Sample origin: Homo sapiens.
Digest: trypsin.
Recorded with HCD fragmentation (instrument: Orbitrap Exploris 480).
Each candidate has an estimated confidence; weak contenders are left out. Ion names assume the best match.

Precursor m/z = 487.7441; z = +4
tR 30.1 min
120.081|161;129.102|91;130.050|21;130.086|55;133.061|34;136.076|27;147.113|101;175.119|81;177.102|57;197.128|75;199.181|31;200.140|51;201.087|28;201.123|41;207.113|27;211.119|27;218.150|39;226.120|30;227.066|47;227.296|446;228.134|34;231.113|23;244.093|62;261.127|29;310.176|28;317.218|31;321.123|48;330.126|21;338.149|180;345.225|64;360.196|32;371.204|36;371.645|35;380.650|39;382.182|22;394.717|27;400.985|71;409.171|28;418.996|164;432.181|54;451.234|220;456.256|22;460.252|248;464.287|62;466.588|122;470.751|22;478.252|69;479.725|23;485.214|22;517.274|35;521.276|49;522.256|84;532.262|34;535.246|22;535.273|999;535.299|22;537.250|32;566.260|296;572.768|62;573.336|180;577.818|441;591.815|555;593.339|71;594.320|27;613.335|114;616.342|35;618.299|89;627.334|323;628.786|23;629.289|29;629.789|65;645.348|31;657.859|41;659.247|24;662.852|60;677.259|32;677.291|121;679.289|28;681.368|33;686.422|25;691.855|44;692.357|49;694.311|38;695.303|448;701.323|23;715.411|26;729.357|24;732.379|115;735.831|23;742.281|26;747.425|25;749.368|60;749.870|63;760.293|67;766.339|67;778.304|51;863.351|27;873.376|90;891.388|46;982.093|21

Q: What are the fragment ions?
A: {"y1": 175.119, "y2": 338.149, "y3": 451.234, "y3++": 226.120, "y4": 566.260, "y5": 695.303, "y6": 766.339, "b4": 456.256, "b8++": 478.252, "b9++": 535.273, "b10++": 591.815, "b11++": 627.334, "b12++": 691.855, "b13++": 749.368, "y2-NH3": 321.123, "y5-H2O": 677.291, "b2-NH3": 211.119, "int. NL-CO": 200.140, "int. AE": 201.087, "int. NL": 228.134, "b12++ isotope": 692.357, "b13++ isotope": 749.870}

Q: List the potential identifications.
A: ARVEVERDNLAEDIM[+31.9898]R, probability 0.90

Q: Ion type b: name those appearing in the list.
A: b4, b8, b9, b10, b11, b12 and b13.